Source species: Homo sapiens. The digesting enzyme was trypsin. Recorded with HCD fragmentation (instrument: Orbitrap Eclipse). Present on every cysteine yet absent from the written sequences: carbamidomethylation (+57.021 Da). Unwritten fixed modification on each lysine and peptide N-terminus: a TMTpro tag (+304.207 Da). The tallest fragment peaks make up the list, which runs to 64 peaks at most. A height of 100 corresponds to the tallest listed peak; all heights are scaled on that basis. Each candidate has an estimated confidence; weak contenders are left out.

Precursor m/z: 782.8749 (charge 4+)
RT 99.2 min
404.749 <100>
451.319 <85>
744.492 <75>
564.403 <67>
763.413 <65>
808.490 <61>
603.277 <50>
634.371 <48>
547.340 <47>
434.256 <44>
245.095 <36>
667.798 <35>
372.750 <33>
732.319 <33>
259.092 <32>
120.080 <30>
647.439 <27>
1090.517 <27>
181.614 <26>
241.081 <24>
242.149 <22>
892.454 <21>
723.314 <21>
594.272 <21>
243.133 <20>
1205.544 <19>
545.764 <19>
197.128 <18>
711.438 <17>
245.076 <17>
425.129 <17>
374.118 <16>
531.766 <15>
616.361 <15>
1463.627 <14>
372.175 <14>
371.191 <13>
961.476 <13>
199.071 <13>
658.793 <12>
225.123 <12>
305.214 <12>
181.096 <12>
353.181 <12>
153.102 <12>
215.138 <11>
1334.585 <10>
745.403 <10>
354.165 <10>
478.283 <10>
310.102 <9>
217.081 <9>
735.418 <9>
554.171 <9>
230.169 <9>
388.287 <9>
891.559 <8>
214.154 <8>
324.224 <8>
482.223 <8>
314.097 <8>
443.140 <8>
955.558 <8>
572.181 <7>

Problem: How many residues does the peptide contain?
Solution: 20 residues.

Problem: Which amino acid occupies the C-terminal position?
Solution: Lysine (K)

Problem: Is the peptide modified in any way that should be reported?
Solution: Yes, the peptide is modified: phosphorylation on S6 and oxidation on M18.

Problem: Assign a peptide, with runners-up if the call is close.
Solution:
1. ELSEES(ph)EDEELQLEEFPM(ox)LK 0.99

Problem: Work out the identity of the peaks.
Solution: 451.319 is y1+, 564.403 is y2+, 711.438 is y3+, 808.490 is y4+, 404.749 is y4++, 955.558 is y5+, 478.283 is y5++, 434.256 is b1+, 547.340 is b2+, 634.371 is b3+, 763.413 is b4+, 892.454 is b5+, 647.439 is y3-CH4SO+, 744.492 is y4-CH4SO+, 372.750 is y4-CH4SO++, 891.559 is y5-CH4SO+, 616.361 is b3-H2O+, 745.403 is b4-H2O+, 961.476 is b6-H3PO4+, 1090.517 is b7-H3PO4+, 1205.544 is b8-H3PO4+, 1334.585 is b9-H3PO4+, 1463.627 is b10-H3PO4+, 735.418 is a4+, 199.071 is int. SE-H2O, 214.154 is int. LQ-CO, 215.138 is int. EL-CO, 217.081 is int. SE, 225.123 is int. EL-H2O, 241.081 is int. EE-H2O, 242.149 is int. LQ, 243.133 is int. EL, 245.076 is int. ED, 245.095 is int. PM(ox), 259.092 is int. EE, 353.181 is int. ELQ-H2O, 354.165 is int. EEL-H2O, 371.191 is int. ELQ, 372.175 is int. EEL, 374.118 is int. EDE, 120.080 is immonium F, 305.214 is cleaved tag

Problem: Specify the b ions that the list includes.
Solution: b1, b2, b3, b4 and b5.

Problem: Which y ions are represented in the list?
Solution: y1, y2, y3, y4 and y5.

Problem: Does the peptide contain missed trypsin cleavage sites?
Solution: None.

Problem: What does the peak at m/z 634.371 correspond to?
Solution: m/z 634.371 is identified as b3+, representing the first 3 residues (ELS), charge 1+.